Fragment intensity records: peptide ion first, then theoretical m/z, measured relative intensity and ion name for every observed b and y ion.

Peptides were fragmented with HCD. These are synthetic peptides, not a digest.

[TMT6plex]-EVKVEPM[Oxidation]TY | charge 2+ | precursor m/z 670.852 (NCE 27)
182.081|3 y1, 283.129|8 y2,
430.164|3 y3, 456.274|3 b6^2,
527.217|40 y4, 529.791|5 b7^2,
580.315|8 b8^2, 586.376|20 b3,
685.445|18 b4, 814.487|100 b5,
1058.575|5 b7

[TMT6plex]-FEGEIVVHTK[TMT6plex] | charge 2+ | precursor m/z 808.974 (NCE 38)
376.276|61 y1, 377.239|37 b1,
477.323|96 y2, 506.281|44 b2,
556.337|3 y8^2, 563.303|14 b3,
570.816|2 b8^2, 614.382|100 y3,
621.340|3 b9^2, 692.345|97 b4,
713.451|48 y4, 805.429|89 b5,
812.519|28 y5, 904.498|96 b6,
925.603|12 y6, 1003.566|63 b7,
1054.646|3 y7, 1111.667|16 y8,
1140.625|16 b8, 1240.710|11 y9,
1241.673|8 b9

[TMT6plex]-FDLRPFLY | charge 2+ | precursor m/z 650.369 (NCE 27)
182.081|7 y1, 295.165|11 y2,
381.229|9 b4^2, 429.755|11 b5^2,
492.266|2 b2, 503.290|47 b6^2,
539.286|11 y4, 559.832|100 b7^2,
761.451|17 b4, 808.472|2 y6,
1005.572|24 b6, 1118.656|7 b7

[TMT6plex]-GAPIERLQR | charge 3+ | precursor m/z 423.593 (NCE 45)
175.119|35 y1, 286.685|3 y4^2,
287.192|25 b1, 303.178|7 y2,
358.229|100 b2, 416.262|11 y3,
427.258|2 b6^2, 455.282|5 b3,
456.275|4 y7^2, 491.793|1 y8^2,
568.366|6 b4, 697.408|3 b5,
911.542|1 y7

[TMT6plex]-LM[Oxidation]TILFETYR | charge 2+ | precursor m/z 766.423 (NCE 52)
175.119|100 y1, 338.182|34 y2,
343.254|63 b1, 439.230|32 y3,
490.290|13 b2, 568.273|6 y4,
591.337|12 b3, 704.421|5 b4,
715.341|4 y5, 828.425|4 y6,
941.509|18 y7, 1042.557|2 y8

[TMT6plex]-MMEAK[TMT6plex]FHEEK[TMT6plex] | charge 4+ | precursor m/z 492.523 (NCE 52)
361.211|95 b1, 376.276|88 y1,
386.214|6 y4^2, 492.251|100 b2,
505.318|60 y2, 525.298|58 b5^2,
598.832|7 b6^2, 621.294|92 b3,
634.361|40 y3, 692.331|34 b4,
771.420|8 y4, 918.488|4 y5

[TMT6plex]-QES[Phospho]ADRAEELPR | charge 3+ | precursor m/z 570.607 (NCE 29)
175.119|40 y1, 272.172|22 y2,
385.256|46 y3, 435.743|100 y7^2,
487.271|15 b2, 493.257|13 y8^2,
498.721|23 b6^2, 514.298|41 y4,
528.775|49 y9^2, 643.341|21 y5,
663.282|13 b9^2, 714.378|38 y6

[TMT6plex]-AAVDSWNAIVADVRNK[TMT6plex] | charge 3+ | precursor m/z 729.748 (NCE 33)
301.207|14 b1, 323.714|2 y3^2,
372.244|13 b2, 373.248|100 y4^2,
376.276|10 y1, 430.761|2 y5^2,
466.280|1 y6^2, 471.313|9 b3,
490.319|9 y2, 515.814|2 y7^2,
572.356|4 y8^2, 586.340|29 b4,
607.875|3 y9^2, 646.420|2 y3,
664.896|4 y10^2, 673.372|22 b5,
745.488|21 y4, 757.936|3 y11^2,
801.452|18 y12^2, 849.462|2 b14^2,
858.965|8 y13^2, 859.451|16 b6,
860.515|5 y5, 906.484|2 b15^2,
908.499|5 y14^2, 931.552|8 y6,
944.018|8 y15^2, 973.494|11 b7,
1030.621|14 y7, 1044.531|18 b8,
1143.705|6 y8, 1157.615|8 b9,
1214.742|5 y9, 1256.684|3 b10,
1327.721|2 b11, 1328.785|7 y10,
1442.748|14 b12, 1514.864|1 y11,
1601.896|2 y12, 1716.923|2 y13